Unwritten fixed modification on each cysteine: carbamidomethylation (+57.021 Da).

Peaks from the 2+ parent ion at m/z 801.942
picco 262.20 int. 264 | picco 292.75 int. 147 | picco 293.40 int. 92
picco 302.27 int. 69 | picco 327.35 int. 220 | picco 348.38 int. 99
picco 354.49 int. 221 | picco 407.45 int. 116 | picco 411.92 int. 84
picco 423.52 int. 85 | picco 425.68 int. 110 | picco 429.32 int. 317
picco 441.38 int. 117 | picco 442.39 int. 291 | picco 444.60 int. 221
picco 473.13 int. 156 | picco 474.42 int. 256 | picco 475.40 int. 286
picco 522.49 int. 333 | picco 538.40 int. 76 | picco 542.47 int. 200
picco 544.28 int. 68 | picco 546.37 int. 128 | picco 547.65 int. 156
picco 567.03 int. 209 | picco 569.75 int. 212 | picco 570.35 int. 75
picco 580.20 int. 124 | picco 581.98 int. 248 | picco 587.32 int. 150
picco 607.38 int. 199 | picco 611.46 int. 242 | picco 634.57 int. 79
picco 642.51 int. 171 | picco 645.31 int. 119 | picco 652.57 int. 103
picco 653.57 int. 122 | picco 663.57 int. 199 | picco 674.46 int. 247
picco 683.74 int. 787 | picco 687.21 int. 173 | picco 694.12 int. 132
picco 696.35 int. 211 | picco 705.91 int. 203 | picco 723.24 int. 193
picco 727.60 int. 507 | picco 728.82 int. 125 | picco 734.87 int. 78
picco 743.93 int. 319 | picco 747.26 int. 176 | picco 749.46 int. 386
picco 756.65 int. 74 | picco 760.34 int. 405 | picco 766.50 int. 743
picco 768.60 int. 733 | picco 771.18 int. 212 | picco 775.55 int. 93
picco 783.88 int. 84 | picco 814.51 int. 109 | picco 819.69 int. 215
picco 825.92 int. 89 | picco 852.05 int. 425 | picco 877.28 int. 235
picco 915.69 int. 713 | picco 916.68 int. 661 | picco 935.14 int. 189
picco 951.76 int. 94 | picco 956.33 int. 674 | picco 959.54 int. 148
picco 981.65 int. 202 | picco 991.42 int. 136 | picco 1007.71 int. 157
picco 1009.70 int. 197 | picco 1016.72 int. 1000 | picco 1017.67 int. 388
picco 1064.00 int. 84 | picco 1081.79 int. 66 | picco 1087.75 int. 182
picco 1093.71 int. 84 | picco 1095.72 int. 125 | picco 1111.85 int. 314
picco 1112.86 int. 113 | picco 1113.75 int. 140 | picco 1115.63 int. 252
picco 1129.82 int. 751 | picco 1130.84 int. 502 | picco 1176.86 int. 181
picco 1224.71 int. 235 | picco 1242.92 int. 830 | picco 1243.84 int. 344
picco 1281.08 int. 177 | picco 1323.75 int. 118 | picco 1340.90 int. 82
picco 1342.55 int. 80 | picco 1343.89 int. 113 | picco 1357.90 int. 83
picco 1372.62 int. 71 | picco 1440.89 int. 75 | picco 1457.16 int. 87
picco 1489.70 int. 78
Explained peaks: 522.49 -> y4, 814.51 -> y6 +YE, 915.69 -> y7 +T, 1016.72 -> y8 +T, 1129.82 -> y9 +L, 1242.92 -> y10 +L, 262.20 -> b2 +FN, 474.42 -> b4 +VL, 1081.79 -> b9, 1343.89 -> b11 +YV, 634.57 -> y5-NH3, 570.35 -> b5-NH3, 1017.67 -> y8 isotope, 1130.84 -> y9 isotope, 1243.84 -> y10 isotope
Proposed sequence: FNVLLTTYEYVIK
Chance of being right: 99%
Formula: C78H119N15O21
Calculated monoisotopic mass: 1601.8705 Da
Bond coverage: 8 of 12
From protein: ATP-dependent helicase brm (brm, P25439)
Residues: 872-884
Species: Drosophila melanogaster
Measured neutral mass: 1601.869 Da

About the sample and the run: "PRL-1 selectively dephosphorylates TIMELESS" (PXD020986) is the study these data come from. The sample material stems from Drosophila melanogaster. Recorded for this sample: strain: S2; material: cells, immunoprecipitated gel band. For digestion, trypsin was used. The spectra come from LTQ Orbitrap Elite, and fragmentation was by CID. Low-resolution MS/MS; allow 0.5 m/z on fragment masses.